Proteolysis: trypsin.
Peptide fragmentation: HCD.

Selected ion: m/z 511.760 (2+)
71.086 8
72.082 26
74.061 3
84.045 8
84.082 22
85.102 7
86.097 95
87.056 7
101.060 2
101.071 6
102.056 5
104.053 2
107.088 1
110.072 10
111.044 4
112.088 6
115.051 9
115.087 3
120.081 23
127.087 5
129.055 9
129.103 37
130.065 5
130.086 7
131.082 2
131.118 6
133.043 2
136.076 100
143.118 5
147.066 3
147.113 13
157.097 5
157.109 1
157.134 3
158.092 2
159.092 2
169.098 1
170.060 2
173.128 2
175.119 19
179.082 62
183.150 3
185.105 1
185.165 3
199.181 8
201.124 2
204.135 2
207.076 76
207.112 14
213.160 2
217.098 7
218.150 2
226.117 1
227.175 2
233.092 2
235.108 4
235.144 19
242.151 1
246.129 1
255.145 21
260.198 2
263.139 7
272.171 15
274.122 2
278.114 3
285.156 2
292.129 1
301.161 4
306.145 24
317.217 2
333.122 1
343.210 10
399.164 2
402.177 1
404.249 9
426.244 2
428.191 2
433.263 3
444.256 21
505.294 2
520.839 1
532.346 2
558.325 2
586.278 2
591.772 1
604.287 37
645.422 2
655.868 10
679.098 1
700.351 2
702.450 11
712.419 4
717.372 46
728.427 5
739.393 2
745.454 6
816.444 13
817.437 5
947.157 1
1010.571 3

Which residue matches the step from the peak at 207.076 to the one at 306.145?
Observed 99.069, residue mass 99.068, matched to valine (V).

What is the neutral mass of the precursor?
The m/z less the proton mass (1.00728), all multiplied by 2, is 1021.505 Da.

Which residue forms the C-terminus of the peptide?
Arginine, R.

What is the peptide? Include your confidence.
1. (carb)-YVLC(cam)TAPR - 99%

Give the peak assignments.
immonium V	72.082
immonium T	74.061
immonium L/I	86.097
immonium R-NH3	112.088
immonium C(cam)	133.043
immonium Y	136.076
y1-H2O	157.109
y1-NH3	158.092
int AP	169.098
y1	175.119
a1	179.082
int VL-CO	185.165
b1	207.076
int VL	213.160
int LC(cam)-CO	246.129
y2-NH3	255.145
y2	272.171
int LC(cam)	274.122
b2	306.145
int C(cam)TA	333.122
y3	343.210
y4-H2O	426.244
y4	444.256
y5-H2O	586.278
y5	604.287
y6-NH3	700.351
y6	717.372
y7	816.444

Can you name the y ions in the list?
y1, y2, y3, y4, y5, y6 and y7.

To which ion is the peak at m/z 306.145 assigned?
The ion b2 accounts for m/z 306.145: the first 2 residues (YV), charge 1+.